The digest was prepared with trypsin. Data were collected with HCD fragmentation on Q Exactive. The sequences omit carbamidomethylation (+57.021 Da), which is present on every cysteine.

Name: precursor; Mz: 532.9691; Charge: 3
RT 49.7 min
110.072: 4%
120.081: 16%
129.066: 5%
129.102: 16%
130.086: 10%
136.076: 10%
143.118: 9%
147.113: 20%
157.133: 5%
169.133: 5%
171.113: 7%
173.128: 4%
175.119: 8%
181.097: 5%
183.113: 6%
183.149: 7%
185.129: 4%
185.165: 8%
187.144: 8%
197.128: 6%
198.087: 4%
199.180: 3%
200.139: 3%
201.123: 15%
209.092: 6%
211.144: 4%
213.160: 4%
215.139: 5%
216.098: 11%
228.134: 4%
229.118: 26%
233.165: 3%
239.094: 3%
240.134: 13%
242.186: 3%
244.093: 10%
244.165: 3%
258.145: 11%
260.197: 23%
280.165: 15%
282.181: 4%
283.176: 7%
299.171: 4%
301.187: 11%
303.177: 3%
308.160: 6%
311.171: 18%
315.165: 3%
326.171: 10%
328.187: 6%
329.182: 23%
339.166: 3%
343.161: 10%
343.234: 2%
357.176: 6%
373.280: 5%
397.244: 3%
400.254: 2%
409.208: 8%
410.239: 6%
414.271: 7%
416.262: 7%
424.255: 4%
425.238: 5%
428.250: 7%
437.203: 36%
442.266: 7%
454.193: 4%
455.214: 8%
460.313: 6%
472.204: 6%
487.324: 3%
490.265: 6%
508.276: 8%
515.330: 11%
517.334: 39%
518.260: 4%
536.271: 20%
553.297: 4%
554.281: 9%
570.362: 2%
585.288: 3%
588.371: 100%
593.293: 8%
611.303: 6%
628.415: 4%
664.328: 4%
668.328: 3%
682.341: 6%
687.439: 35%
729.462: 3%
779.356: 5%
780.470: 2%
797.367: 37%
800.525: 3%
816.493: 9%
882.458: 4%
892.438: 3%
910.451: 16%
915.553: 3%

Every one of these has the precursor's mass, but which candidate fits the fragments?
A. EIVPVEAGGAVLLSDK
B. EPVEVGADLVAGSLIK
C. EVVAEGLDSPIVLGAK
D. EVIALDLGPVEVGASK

Which one? B, EPVEVGADLVAGSLIK.

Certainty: 0.99
Identified fragments: 129.066 is internal-GA, 129.102 is y1-H2O, 130.086 is y1-NH3, 143.118 is internal-VA-CO, 147.113 is y1, 169.133 is internal-PV-CO, 171.113 is internal-VA, 173.128 is internal-SL-CO, 183.113 is internal-SL-H2O, 185.165 is internal-LV-CO, 187.144 is y3^2, 197.128 is internal-PV, 198.087 is internal-AGS-H2O, 201.123 is internal-SL, 209.092 is b2-H2O, 213.160 is internal-LV, 216.098 is internal-AGS, 228.134 is internal-VGA, 229.118 is internal-VE, 240.134 is internal-GSL-H2O, 242.186 is y2-H2O, 244.093 is internal-GAD, 258.145 is internal-GSL, 260.197 is y2, 308.160 is b3-H2O, 315.165 is internal-VAGS, 326.171 is b3, 328.187 is internal-VEV, 329.182 is internal-AGSL, 343.161 is internal-VGAD, 357.176 is internal-EVGA, 373.280 is y3, 425.238 is internal-PVEV, 437.203 is b4-H2O, 455.214 is b4, 460.313 is y4, 517.334 is y5, 536.271 is b5-H2O, 553.297 is internal-PVEVGA, 554.281 is b5, 570.362 is y6-H2O, 588.371 is y6, 593.293 is b6-H2O, 611.303 is b6, 664.328 is b7-H2O, 682.341 is b7, 687.439 is y7, 779.356 is b8-H2O, 797.367 is b8, 800.525 is y8, 882.458 is a9, 892.438 is b9-H2O, 910.451 is b9, 915.553 is y9